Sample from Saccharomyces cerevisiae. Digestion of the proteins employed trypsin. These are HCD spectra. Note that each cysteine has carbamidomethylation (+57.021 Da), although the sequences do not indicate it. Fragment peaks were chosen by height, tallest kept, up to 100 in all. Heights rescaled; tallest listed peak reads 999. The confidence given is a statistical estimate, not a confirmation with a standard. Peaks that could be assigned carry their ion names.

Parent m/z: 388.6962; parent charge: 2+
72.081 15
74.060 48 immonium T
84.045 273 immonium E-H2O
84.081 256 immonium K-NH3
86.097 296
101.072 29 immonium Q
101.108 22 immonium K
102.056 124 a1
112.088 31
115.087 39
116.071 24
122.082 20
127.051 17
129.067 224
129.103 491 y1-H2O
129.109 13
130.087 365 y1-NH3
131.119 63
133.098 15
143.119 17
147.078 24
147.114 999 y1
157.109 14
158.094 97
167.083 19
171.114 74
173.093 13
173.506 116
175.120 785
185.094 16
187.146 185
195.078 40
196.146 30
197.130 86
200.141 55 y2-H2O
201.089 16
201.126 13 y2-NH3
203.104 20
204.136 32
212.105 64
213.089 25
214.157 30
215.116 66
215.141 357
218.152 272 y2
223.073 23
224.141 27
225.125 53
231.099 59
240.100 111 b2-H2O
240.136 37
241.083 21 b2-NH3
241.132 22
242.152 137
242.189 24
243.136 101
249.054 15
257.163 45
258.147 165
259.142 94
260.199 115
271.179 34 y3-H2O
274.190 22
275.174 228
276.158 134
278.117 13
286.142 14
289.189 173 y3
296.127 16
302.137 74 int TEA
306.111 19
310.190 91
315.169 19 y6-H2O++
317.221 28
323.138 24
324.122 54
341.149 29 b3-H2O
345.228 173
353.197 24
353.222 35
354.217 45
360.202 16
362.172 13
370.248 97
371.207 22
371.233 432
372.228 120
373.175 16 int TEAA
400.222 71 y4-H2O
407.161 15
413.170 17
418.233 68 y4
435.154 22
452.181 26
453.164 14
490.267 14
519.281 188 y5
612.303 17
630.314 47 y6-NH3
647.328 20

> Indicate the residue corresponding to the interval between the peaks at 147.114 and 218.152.
The gap comes to 71.038. The residue that fits is alanine (A), residue mass 71.037.

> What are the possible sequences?
EQTEAAK
Estimated confidence: 99%

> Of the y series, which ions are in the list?
y1, y2, y3, y4 and y5.